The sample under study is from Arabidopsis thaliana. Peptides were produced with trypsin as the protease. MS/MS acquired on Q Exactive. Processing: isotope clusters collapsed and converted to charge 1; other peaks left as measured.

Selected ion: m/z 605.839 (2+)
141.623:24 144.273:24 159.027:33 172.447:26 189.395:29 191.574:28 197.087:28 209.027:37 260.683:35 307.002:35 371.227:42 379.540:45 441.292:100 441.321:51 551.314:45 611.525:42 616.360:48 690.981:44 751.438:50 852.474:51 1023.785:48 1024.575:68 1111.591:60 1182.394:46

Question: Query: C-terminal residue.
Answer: Lysine, i.e. K.

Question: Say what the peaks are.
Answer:
- 551.314: y4
- 751.438: y6
- 852.474: y7
- 1111.591: y10
- 371.227: y3-NH3

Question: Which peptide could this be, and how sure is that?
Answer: VSATTTVYQLK
Chance of being right: 99%

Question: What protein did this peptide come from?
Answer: Ubiquitin carboxyl-terminal hydrolase 26 (UBP26, Q9SCJ9), residues 971 to 981 (shared; other genes: 3).

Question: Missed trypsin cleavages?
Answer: The peptide contains none.

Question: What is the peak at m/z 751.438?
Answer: The identity of the m/z 751.438 peak is y6: the last 6 residues (TVYQLK), charge 1+.